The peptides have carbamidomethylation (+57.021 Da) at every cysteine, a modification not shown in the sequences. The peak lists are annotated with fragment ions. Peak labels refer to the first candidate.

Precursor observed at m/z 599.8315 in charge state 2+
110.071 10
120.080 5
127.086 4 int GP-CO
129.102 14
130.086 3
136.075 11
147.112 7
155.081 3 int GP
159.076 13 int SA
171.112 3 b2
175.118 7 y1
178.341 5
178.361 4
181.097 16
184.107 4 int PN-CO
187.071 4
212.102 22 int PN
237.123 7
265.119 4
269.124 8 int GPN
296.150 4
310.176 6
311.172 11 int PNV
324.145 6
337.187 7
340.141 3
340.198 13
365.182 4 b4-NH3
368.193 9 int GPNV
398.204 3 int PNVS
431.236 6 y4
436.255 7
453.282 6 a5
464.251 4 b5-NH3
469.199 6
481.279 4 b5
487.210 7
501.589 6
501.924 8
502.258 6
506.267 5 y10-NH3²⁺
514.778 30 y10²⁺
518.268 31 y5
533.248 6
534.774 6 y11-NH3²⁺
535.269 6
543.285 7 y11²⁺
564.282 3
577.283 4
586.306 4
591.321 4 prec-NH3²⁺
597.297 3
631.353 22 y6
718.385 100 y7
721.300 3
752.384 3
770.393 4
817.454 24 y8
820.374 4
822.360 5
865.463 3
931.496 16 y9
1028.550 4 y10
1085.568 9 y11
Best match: IGPNVSISANAR - near certain, 99%
Modifications: none | Monoisotopic mass: 1197.6466 Da | Precursor error: +1.6 ppm | Explained intensity: 63% | Observed mass: 1197.648 Da | Order not fixed by the main ion series: A9-A11

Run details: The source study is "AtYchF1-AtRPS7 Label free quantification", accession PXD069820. organism=Arabidopsis thaliana. Recorded for this sample: material: whole seedlings; time: 11 days old. Digestion enzyme: trypsin. The instrument was Orbitrap Fusion Lumos, and the fragmentation method was HCD.